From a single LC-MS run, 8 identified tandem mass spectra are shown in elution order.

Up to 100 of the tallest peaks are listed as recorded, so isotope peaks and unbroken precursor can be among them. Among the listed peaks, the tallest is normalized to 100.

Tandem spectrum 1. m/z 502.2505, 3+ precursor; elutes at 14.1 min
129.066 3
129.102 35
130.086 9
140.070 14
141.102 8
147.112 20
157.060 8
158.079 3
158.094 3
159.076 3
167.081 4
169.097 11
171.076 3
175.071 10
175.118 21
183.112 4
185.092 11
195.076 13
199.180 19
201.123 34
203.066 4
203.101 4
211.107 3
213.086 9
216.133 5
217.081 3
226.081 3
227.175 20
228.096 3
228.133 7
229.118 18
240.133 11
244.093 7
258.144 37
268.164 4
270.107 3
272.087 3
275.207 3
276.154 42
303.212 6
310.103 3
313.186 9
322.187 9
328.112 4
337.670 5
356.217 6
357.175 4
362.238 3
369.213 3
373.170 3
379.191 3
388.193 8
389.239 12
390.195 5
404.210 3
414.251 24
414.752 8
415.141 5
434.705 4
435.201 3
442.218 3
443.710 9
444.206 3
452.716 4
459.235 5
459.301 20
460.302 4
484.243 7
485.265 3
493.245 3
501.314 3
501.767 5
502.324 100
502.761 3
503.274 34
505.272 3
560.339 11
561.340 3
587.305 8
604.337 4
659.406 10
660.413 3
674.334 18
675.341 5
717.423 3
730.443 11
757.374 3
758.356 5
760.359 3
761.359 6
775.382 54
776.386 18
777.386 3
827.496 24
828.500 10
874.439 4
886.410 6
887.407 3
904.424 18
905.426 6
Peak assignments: y1 147.112, y2 275.207, y3 362.238, y5 560.339, y6 659.406, y7 730.443, y8 827.496, y8^2 414.251, y14^3 459.235, y1-H2O 129.102, y1-NH3 130.086, b2-H2O 213.086, b3-H2O 328.112, b4-H2O 415.141, a2 203.101, y8^2 iso1 414.752, y5 iso1 561.340, y6 iso1 660.413, y8 iso1 828.500
ID: ETDSSSAPAVTPSKK (confidence 99%)
Cleavages seen: 8 of 14
Protein match: Ubiquitin carboxyl-terminal hydrolase 14 (Usp14, Q9JMA1)
Measured neutral mass: 1503.730 Da

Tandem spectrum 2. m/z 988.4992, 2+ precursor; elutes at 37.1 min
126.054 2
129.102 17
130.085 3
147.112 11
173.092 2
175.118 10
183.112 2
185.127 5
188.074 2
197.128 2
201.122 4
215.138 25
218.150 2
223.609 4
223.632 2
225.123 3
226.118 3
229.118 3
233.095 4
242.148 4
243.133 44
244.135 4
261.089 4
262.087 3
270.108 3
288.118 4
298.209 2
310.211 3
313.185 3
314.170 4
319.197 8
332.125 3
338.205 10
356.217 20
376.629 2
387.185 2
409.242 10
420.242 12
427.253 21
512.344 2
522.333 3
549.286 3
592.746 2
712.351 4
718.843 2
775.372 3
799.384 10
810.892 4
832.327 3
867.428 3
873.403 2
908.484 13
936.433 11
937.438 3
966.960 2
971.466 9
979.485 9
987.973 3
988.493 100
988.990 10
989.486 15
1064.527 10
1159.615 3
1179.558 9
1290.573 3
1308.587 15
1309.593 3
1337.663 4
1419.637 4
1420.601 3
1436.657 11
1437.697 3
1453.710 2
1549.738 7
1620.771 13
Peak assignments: y1 147.112, y2 218.150, y3 319.197, y4 420.242, y5 549.286, y6 712.351, y7 799.384, y8 936.433, y9 1064.527, y10 1179.558, y11 1308.587, y12 1436.657, y12^2 718.843, y13 1549.738, y13^2 775.372, y14 1620.771, y14^2 810.892, y15^2 867.428, b2 243.133, b3 356.217, b4 427.253, y1-H2O 129.102, y1-NH3 130.085, y2-NH3 201.122, y11-H2O 1290.573, y12-NH3 1419.637, b2-H2O 225.123, b3-H2O 338.205, b4-H2O 409.242, b5-H2O 522.333, b10-H2O 1159.615, a2 215.138, precursor-H2O^2 979.485, precursor^2 988.493, internal TA 173.092, internal IA 185.127, internal LQ 242.148, internal LIA 298.209, internal ALQ 313.185, b2 iso1 244.135, y8 iso1 937.438, precursor^2 iso1 988.990, precursor^2 iso2 989.486, y11 iso1 1309.593
ID: ELIALQEDKHSYETTAK (confidence 99%)
Cleavages seen: 15 of 16
Protein match: Sarcolemmal membrane-associated protein (Slmap, Q3URD3)
Measured neutral mass: 1974.984 Da

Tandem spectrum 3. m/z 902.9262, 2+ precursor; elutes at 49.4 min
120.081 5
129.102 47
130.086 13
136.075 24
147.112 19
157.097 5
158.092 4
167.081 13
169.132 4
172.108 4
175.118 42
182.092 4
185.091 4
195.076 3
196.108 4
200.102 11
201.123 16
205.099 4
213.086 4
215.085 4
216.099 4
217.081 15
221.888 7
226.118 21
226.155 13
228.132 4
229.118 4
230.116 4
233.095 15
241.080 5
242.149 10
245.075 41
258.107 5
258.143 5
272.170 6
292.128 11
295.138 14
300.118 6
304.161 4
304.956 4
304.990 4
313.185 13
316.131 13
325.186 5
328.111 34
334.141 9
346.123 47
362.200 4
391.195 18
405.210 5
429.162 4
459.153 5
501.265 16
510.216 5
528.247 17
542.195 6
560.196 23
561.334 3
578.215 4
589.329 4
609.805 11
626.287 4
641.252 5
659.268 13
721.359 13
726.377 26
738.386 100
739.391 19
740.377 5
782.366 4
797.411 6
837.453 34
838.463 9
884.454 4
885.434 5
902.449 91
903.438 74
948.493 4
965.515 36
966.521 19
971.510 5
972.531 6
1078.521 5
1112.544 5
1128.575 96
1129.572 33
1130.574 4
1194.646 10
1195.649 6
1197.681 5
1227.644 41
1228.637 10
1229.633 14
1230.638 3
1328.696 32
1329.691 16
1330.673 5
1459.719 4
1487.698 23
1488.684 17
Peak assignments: y1 175.118, y2 304.161, y3 391.195, y4 528.247, y6 738.386, y7 837.453, y8 965.515, y9 1128.575, y10 1227.644, y11 1328.696, y12 1459.719, b2 245.075, b3 346.123, b5 578.215, y1-NH3 158.092, y6-NH3 721.359, y8-NH3 948.493, b3-H2O 328.111, b4-H2O 459.153, b5-H2O 560.196, b6-H2O 659.268, a2 217.081, internal TV 201.123, internal TM-CO 205.099, internal TM-H2O 215.085, internal QV 228.132, internal TM 233.095, internal YQ 292.128, internal TMT-H2O 316.131, internal QVP 325.186, internal TMT 334.141, imm Y 136.075, y6 iso1 739.391, y7 iso1 838.463, y8 iso1 966.521, y9 iso1 1129.572, y9 iso2 1130.574, y10 iso1 1228.637, y10 iso2 1229.633, y10 iso3 1230.638, y11 iso1 1329.691
ID: DETMTVYQVPIHSER (confidence 99%)
Cleavages seen: 12 of 14
Protein match: Zinc phosphodiesterase ELAC protein 2 (Elac2, Q80Y81)
Measured neutral mass: 1803.838 Da

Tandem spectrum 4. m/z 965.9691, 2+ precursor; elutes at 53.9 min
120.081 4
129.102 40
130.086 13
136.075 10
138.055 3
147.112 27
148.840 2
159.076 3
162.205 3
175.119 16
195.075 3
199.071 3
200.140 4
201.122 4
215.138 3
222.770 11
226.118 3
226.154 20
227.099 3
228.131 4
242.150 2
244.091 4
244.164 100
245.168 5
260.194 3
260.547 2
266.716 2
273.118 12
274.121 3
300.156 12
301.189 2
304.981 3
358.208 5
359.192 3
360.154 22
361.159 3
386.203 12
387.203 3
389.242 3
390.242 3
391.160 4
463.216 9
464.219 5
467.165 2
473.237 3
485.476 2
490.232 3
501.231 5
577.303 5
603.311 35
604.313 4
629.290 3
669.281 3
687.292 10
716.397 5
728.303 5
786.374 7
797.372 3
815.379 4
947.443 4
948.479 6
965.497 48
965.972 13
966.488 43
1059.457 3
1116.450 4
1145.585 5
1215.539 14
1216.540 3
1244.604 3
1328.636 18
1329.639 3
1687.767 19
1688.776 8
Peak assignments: y1 147.112, y2 244.164, y3 359.192, y5 603.311, y6 716.397, y11 1145.585, b2 200.140, b4 386.203, b5 501.231, b7 687.292, b8 786.374, b11 1059.457, b13 1215.539, b14 1328.636, b17 1687.767, y1-H2O 129.102, y1-NH3 130.086, y2-H2O 226.154, b7-H2O 669.281, a4 358.208, a5 473.237, precursor^2 965.972, internal GEG 244.091, internal PFD 360.154, imm F 120.081, y2 iso1 245.168, internal PFD iso1 361.159, b4 iso1 387.203, y5 iso1 604.313, b13 iso1 1216.540, b14 iso1 1329.639, b17 iso1 1688.776
ID: KAGEDGEVSGEGVLPFDPK (confidence 99%)
Cleavages seen: 11 of 18
Protein match: Activating signal cointegrator 1 complex subunit 3 (Ascc3, E9PZJ8)
Measured neutral mass: 1929.924 Da

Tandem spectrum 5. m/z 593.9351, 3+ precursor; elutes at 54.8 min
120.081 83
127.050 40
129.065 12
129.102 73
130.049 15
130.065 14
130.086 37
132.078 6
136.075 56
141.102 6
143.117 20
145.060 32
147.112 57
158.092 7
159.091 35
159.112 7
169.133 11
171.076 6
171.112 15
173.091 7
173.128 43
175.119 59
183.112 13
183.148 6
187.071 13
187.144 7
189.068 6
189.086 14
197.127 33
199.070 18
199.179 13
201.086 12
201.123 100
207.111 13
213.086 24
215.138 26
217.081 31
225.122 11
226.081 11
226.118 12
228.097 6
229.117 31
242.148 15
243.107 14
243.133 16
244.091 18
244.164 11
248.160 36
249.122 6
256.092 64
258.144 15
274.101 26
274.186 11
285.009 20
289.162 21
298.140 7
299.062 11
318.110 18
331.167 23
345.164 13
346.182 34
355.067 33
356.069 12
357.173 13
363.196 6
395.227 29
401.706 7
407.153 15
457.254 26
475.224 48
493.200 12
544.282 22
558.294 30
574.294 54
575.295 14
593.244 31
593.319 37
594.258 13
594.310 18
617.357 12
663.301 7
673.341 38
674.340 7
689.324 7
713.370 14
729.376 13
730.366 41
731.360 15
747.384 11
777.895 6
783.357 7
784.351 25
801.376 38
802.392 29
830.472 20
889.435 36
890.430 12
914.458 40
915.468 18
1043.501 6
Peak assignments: y1 175.119, y2 289.162, y3 346.182, y4 475.224, y5 574.294, y7 802.392, y7^2 401.706, y8 889.435, b2 189.068, b3 318.110, y1-NH3 158.092, y5 iso1 575.295
ID: MGEMQQSVSEVVEGNR (confidence 90%)
Cleavages seen: 9 of 15
Protein match: Kinesin-like protein KIF20B (Kif20b, Q80WE4)
Measured neutral mass: 1778.783 Da

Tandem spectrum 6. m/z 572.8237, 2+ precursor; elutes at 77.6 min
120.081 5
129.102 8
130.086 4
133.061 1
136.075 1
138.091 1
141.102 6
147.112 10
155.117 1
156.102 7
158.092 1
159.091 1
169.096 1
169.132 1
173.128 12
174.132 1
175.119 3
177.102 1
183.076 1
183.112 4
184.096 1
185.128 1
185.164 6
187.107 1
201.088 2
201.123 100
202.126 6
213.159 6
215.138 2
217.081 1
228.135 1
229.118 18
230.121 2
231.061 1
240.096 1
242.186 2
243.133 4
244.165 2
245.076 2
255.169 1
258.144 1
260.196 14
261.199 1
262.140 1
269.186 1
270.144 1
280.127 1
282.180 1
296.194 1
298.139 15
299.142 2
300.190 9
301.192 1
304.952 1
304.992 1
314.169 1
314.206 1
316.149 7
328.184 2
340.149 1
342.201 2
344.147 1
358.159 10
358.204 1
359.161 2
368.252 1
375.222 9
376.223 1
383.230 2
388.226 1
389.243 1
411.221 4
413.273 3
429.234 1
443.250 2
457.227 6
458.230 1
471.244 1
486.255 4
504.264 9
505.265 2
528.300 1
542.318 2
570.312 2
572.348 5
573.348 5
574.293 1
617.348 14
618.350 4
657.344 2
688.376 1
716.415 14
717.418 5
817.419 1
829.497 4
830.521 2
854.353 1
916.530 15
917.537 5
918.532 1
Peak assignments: y1 147.112, y2 260.196, y3 375.222, y4 504.264, y5 617.348, y6 716.415, y7 829.497, y8 916.530, b2 229.118, b3 316.149, b4 429.234, b5 528.300, y1-H2O 129.102, y1-NH3 130.086, y2-H2O 242.186, y4-H2O 486.255, b3-H2O 298.139, b4-H2O 411.221, a2 201.123, internal LV-CO 185.164, internal LV 213.159, internal IE-CO 215.138, internal ED-CO 217.081, internal IE 243.133, internal ED 245.076, internal SLV-H2O 282.180, internal ISL-H2O 296.194, internal SLV 300.190, internal ISL 314.206, internal IED-H2O 340.149, internal VIE 342.201, internal IED 358.159, internal ISLV 413.273, internal VIED 457.227, internal IEDL 471.244, a2 iso1 202.126, b2 iso1 230.121, y2 iso1 261.199, b3-H2O iso1 299.142, internal SLV iso1 301.192, internal IED iso1 359.161, y3 iso1 376.223, internal VIED iso1 458.230, y4 iso1 505.265, y5 iso1 618.350, y6 iso1 717.418, y8 iso1 917.537
ID: DISLVIEDLK (confidence 99%)
Cleavages seen: 8 of 9
Protein match: HAUS augmin-like complex subunit 1 (Haus1, Q8BHX1)
Measured neutral mass: 1143.633 Da

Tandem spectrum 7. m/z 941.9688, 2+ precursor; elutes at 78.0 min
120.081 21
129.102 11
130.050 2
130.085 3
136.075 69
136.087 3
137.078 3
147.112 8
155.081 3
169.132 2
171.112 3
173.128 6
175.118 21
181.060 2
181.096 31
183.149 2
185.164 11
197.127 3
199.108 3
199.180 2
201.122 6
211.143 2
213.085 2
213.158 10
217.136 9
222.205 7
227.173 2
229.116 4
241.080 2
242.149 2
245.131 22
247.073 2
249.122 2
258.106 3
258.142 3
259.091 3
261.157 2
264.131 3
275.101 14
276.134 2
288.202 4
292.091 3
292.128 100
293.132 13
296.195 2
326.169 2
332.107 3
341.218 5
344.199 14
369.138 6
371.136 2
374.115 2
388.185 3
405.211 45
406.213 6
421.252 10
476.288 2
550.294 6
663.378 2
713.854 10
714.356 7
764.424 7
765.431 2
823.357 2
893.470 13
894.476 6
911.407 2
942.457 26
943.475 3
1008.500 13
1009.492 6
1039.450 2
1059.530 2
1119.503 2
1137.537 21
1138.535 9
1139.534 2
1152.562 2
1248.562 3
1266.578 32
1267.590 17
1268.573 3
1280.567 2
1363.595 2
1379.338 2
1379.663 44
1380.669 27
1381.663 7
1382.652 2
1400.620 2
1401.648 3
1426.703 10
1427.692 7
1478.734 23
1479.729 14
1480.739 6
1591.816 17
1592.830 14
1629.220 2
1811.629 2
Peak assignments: y1 175.118, y3 421.252, y4 550.294, y5 663.378, y6 764.424, y7 893.470, y8 1008.500, y9 1137.537, y10 1266.578, y11 1379.663, y12 1478.734, y13 1591.816, b2 292.128, b3 405.211, b9 1119.503, y10-H2O 1248.562, b2-NH3 275.101, b3-NH3 388.185, a2 264.131, internal LV-CO 185.164, internal LV 213.158, internal EE-H2O 241.080, internal QL 242.149, internal EE 259.091, internal QLV 341.218, internal EED 374.115, imm F 120.081, imm Y 136.075, imm Y iso1 137.078, b2 iso1 293.132, b3 iso1 406.213, y6 iso1 765.431, y7 iso1 894.476, y9 iso1 1138.535, y9 iso2 1139.534, y10 iso1 1267.590, y11 iso1 1380.669, y11 iso2 1381.663, y12 iso1 1479.729, y12 iso2 1480.739, y13 iso1 1592.830
ID: YQLVLEEDETIEFVR (confidence 99%)
Cleavages seen: 12 of 14
Measured neutral mass: 1881.923 Da

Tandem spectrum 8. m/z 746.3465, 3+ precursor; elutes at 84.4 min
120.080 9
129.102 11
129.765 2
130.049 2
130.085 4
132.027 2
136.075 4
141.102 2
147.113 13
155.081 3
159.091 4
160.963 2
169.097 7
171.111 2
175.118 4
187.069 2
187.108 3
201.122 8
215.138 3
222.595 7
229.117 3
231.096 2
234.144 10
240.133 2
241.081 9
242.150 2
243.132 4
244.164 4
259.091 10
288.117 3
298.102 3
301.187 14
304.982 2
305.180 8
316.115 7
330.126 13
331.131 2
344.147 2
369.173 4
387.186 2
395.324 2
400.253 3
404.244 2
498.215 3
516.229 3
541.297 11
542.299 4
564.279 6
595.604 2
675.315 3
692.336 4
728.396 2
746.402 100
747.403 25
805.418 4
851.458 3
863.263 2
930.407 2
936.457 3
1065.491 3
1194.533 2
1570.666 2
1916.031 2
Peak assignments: y1 147.113, y2 234.144, y3 305.180, y4 404.244, y5 564.279, y6 692.336, y7 805.418, y8 936.457, y9 1065.491, y10 1194.533, b3 316.115, b5 516.229, b9 930.407, y1-H2O 129.102, y1-NH3 130.085, y6-NH3 675.315, b3-H2O 298.102, b5-H2O 498.215, a3 288.117, internal ADVT 387.186
ID: EADVTEGLDLEEMLQC(cam)VASK (confidence 99%)
Cleavages seen: 13 of 19
Protein match: SHC SH2 domain-binding protein 1 (Shcbp1, Q9Z179)
Measured neutral mass: 2236.018 Da

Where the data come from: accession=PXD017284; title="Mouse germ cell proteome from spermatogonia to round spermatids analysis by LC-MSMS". The material is from Mus musculus. Cleaved with trypsin. Peptides were fragmented with HCD and the spectra were recorded on Q Exactive HF.